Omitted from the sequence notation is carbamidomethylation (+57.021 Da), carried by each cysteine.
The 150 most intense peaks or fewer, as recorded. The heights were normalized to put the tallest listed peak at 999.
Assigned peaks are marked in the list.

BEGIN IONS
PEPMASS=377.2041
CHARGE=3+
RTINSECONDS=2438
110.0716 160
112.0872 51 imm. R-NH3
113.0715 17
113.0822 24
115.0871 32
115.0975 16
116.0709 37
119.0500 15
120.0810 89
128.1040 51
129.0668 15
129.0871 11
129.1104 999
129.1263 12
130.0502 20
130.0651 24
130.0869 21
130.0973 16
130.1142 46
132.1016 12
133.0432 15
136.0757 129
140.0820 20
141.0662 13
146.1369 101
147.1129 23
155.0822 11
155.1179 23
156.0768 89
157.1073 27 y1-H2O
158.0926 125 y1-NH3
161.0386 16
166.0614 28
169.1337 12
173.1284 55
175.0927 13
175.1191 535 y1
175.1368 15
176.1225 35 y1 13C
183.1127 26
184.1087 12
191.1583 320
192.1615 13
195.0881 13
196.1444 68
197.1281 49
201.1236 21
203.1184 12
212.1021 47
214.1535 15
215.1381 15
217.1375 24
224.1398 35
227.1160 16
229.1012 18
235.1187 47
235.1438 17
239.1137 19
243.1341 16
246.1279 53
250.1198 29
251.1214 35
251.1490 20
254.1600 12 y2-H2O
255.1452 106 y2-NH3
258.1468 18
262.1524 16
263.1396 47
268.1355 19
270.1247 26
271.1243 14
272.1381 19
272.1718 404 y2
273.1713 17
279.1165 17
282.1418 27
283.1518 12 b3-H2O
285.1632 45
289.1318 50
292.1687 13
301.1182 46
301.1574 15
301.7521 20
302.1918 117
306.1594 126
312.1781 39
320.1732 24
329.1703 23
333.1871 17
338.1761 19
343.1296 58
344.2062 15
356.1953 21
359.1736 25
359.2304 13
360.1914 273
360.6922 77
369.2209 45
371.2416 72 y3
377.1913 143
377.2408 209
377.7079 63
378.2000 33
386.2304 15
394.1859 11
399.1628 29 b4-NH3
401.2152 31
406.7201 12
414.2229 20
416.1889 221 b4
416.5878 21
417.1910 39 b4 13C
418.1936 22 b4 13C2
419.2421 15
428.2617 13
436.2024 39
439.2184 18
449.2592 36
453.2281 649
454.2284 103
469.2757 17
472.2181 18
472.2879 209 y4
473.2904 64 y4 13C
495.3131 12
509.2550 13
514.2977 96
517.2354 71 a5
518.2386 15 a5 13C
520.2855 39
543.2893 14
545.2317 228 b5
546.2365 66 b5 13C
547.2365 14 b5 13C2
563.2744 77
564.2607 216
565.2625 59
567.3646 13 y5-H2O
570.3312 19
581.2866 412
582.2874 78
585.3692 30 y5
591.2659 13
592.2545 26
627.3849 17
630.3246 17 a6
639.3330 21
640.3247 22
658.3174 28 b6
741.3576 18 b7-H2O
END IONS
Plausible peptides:
1) RGSDELTVPR | almost certain
Molecular formula: C46H80N16O17
Mass error: +1.5 ppm
Intensity explained: 26%
Bonds covered: 6 of 9
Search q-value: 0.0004
Protein match: SRC kinase signaling inhibitor 1 (SRCIN1, Q9C0H9)
Taxon: Homo sapiens
Neutral mass: 1128.590 Da

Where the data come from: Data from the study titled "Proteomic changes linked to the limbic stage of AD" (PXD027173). Source organism: Homo sapiens. Protease used: trypsin. Note that the data were acquired on Q Exactive HF with HCD fragmentation.